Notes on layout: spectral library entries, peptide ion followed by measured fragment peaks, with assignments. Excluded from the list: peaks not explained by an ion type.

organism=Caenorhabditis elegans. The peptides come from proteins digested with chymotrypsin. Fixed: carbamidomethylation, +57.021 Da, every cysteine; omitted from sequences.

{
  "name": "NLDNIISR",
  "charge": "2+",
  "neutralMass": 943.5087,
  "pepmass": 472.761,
  "moz": [112.087, 158.093, 175.119, 200.140, 211.108, 228.135, 230.078, 244.141, 245.125, 262.151, 315.167, 325.151, 341.219, 343.162, 357.225, 358.209, 375.236, 440.179, 456.246, 457.205, 488.320, 584.354, 585.337, 602.363, 699.379, 717.390, 830.474],
  "i": [2, 3, 17, 84, 9, 20, 16, 1, 8, 20, 3, 3, 1, 19, 2, 7, 30, 2, 3, 2, 14, 2, 6, 56, 6, 100, 5],
  "ion": ["immonium R-NH3", "y1-NH3", "y1", "a2", "b2-NH3", "b2", "int DN", "y2-H2O", "y2-NH3", "y2", "a3", "b3-H2O", "int NII", "b3", "y3-H2O", "y3-NH3", "y3", "b4-NH3", "int LDNI", "b4", "y4", "y5-H2O", "y5-NH3", "y5", "y6-H2O", "y6", "y7"]
}
Probability correct: 0.99

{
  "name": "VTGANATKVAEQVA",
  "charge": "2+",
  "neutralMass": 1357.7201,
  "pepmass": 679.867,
  "moz": [173.128, 183.113, 189.123, 201.123, 212.103, 230.113, 230.150, 240.134, 243.109, 257.125, 287.135, 299.172, 301.187, 329.145, 329.182, 400.255, 426.199, 428.214, 514.261, 597.300, 615.309, 743.406, 913.507, 1042.555, 1170.611],
  "i": [100, 36, 40, 65, 17, 24, 16, 84, 17, 42, 17, 16, 21, 20, 23, 15, 18, 23, 15, 20, 15, 18, 21, 26, 24],
  "ion": ["a2", "b2-H2O", "y2", "b2", "int TGA-H2O", "int TGA", "a3", "b3-H2O", "int GAN", "int ANA", "int NAT", "y3-H2O", "a4", "int AEQ", "b4", "int ATKV", "b5-NH3", "y4-H2O", "b6", "b7-H2O", "b7", "b8", "b10", "b11", "b12"]
}
Probability correct: 0.99

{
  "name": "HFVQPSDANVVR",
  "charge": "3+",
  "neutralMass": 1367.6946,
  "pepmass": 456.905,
  "moz": [120.081, 157.097, 175.119, 185.092, 186.124, 214.119, 219.150, 247.145, 256.635, 257.140, 257.161, 274.188, 282.109, 285.135, 285.155, 300.119, 340.164, 356.208, 356.230, 366.193, 372.189, 373.256, 375.202, 384.204, 400.184, 470.273, 484.268, 487.299, 495.236, 512.262, 541.310, 558.336, 655.352, 673.363, 742.385, 760.395, 811.373, 839.437, 857.447],
  "i": [7, 14, 43, 6, 7, 7, 6, 6, 10, 52, 16, 29, 17, 100, 9, 14, 3, 15, 3, 88, 4, 26, 3, 64, 7, 15, 18, 44, 8, 93, 8, 79, 4, 97, 7, 45, 5, 9, 30],
  "ion": ["immonium F", "int PS-CO", "y1", "int PS", "int NV-CO", "int NV", "int FV-CO", "int FV", "b4++", "a2", "y2-NH3", "y2", "int PSD-H2O", "b2", "int ANV", "int PSD", "b6-NH3++", "a3", "y3-NH3", "b3-H2O", "y7-NH3++", "y3", "int FVQ", "b3", "int DANV", "y4-NH3", "a4", "y4", "b4-NH3", "b4", "y5-NH3", "y5", "y6-H2O", "y6", "y7-H2O", "y7", "b7", "y8-H2O", "y8"]
}
Probability correct: 0.99

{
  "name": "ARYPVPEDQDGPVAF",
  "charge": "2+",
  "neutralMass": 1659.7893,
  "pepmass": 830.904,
  "moz": [155.082, 166.086, 169.134, 171.113, 197.129, 199.108, 211.120, 227.103, 228.146, 237.124, 254.149, 342.131, 391.208, 470.189, 559.337, 585.218, 587.332, 663.315, 785.433, 813.427, 928.453, 1056.505, 1171.538, 1200.567, 1210.550, 1228.563, 1396.689, 1424.688],
  "i": [9, 13, 26, 6, 7, 5, 9, 11, 12, 11, 7, 8, 9, 7, 59, 19, 85, 10, 5, 13, 33, 9, 41, 5, 5, 100, 21, 7],
  "ion": ["int GP", "y1", "int PV-CO", "int VA", "int PV", "int PE-CO", "b2-NH3", "int PE", "b2", "y2", "int GPV", "int PED", "b3", "int PEDQ", "a5", "int PEDQD", "b5", "b12++", "a7", "b7", "b8", "b9", "b10", "a11", "b11-H2O", "b11", "a13", "b13"]
}
Probability correct: 0.99

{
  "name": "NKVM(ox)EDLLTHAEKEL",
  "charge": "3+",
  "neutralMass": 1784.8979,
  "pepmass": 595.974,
  "moz": [226.119, 243.134, 243.146, 310.152, 325.187, 342.214, 363.693, 392.113, 405.211, 458.227, 466.242, 589.321, 699.341, 726.376, 733.320, 809.421, 827.426, 846.409, 940.513, 959.495, 1043.520],
  "i": [100, 71, 67, 31, 31, 62, 54, 31, 24, 27, 37, 40, 45, 31, 68, 32, 84, 60, 29, 43, 30],
  "ion": ["b2-NH3", "y2-H2O", "b2", "int THA", "b3-NH3", "b3", "y6++", "int M(ox)ED", "y7-H2O++", "int AEKE", "int HAEK", "y5", "b12++", "y6", "b6", "y7-H2O", "y7", "b7", "y8", "b8", "b9-NH3"]
}
Probability correct: 0.99

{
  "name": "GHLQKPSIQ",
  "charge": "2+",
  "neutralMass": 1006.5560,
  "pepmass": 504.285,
  "moz": [110.071, 130.050, 147.077, 167.093, 173.129, 185.092, 195.088, 201.124, 223.156, 226.155, 242.150, 251.150, 257.161, 260.161, 280.166, 290.161, 298.177, 308.172, 347.193, 365.704, 370.246, 426.235, 426.272, 431.251, 436.231, 444.246, 554.330, 564.325, 572.341, 661.381, 682.388, 700.399, 730.400, 748.410, 813.483, 833.500, 843.482, 861.494, 950.542],
  "i": [6, 14, 27, 30, 5, 6, 100, 3, 2, 2, 11, 3, 3, 12, 7, 6, 11, 30, 2, 2, 3, 3, 5, 2, 15, 46, 5, 6, 16, 2, 4, 5, 3, 5, 11, 11, 3, 3, 5],
  "ion": ["immonium H", "y1-NH3", "y1", "a2", "int SI-CO", "int PS", "b2", "int SI", "int HL-CO", "int KP", "y2-H2O", "int HL", "int QK", "y2", "int PSI-H2O", "b3-H2O", "int PSI", "b3", "y3", "b7-H2O++", "int LQK", "y4-H2O", "int KPSI", "b8++", "b4", "y4", "y5-H2O", "b5", "y5", "b6", "y6-H2O", "y6", "b7-H2O", "b7", "y7", "a8", "b8-H2O", "b8", "y8"]
}
Probability correct: 0.99